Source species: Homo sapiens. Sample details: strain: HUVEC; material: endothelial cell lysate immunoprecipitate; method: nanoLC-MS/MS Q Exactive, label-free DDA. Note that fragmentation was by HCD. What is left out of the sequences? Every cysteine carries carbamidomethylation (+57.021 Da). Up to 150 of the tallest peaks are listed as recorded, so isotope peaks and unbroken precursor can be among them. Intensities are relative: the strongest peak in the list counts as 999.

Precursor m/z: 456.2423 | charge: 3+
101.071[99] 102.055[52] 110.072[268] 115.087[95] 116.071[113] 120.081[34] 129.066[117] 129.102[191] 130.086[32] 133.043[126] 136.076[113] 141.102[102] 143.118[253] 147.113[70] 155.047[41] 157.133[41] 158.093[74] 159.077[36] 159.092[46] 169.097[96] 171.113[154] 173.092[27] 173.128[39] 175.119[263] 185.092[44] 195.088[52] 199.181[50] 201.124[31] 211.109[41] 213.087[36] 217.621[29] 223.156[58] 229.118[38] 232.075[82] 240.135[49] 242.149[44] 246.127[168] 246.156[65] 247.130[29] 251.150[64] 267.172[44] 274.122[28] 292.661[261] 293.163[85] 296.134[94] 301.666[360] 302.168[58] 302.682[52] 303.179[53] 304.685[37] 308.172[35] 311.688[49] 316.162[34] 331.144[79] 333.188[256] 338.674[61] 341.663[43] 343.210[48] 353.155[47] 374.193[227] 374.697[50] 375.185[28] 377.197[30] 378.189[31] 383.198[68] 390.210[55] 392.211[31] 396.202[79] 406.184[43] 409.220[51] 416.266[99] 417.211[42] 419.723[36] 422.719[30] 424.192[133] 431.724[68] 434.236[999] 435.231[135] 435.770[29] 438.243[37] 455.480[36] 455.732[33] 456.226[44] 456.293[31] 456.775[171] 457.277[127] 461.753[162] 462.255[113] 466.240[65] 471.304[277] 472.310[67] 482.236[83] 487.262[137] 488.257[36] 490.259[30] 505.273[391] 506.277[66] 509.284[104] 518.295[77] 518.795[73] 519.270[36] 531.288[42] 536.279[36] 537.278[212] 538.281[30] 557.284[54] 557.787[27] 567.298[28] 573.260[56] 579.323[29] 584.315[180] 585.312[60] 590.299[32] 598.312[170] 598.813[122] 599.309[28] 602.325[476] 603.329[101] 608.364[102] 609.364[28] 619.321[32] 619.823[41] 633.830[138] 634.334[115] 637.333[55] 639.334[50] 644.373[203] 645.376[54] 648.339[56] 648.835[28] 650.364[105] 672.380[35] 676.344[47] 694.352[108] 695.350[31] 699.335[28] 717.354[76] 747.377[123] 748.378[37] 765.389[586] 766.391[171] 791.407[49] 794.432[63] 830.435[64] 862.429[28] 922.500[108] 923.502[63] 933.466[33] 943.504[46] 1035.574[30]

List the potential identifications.
AGTGHIIDPATSAR (firm)

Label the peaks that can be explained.
* 101.07 = a2
* 110.07 = immonium H
* 129.07 = b2
* 141.10 = internal PA-CO
* 158.09 = y1-NH3
* 159.08 = internal GT
* 169.10 = internal PA
* 173.09 = internal AT
* 175.12 = y1
* 185.09 = internal DP-CO
* 195.09 = internal GH
* 201.12 = internal ID-CO
* 213.09 = internal DP
* 217.62 = y4^2
* 223.16 = internal HI-CO
* 229.12 = internal ID
* 246.16 = y2
* 251.15 = internal HI
* 292.66 = y6-H2O^2
* 293.16 = y6-H2O^2 13C
* 296.13 = internal TGH
* 301.67 = y6^2
* 302.17 = y6^2 13C
* 308.17 = internal GHI
* 316.16 = y3-NH3
* 333.19 = y3
* 353.16 = internal GTGH
* 374.19 = b8-H2O^2
* 374.70 = b8-H2O^2 13C
* 383.20 = b8^2
* 396.20 = a5
* 406.18 = b5-H2O
* 409.22 = internal TGHI
* 417.21 = y4-NH3
* 422.72 = b9-H2O^2
* 424.19 = b5
* 431.72 = b9^2
* 434.24 = y4
* 487.26 = y5-H2O
* 505.27 = y5
* 506.28 = y5 13C
* 509.28 = a6
* 519.27 = b6-H2O
* 537.28 = b6
* 538.28 = b6 13C
* 584.32 = y6-H2O
* 602.33 = y6
* 603.33 = y6 13C
* 619.82 = y12^2
* 639.33 = y13-H2O^2
* 648.34 = y13^2
* 648.84 = y13^2 13C
* 650.36 = b7
* 699.34 = y7-H2O
* 717.35 = y7
* 747.38 = b8-H2O
* 748.38 = b8-H2O 13C
* 765.39 = b8
* 766.39 = b8 13C
* 830.44 = y8

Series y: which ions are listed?
y1, y2, y3, y4, y5, y6, y7, y8, y12 and y13.

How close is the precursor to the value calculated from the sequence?
The error is +3.6 ppm relative to the theoretical m/z of 456.2406.

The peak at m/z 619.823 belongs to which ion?
The peak at m/z 619.823 belongs to y12^2, i.e. the last 12 residues (TGHIIDPATSAR), charge 2+.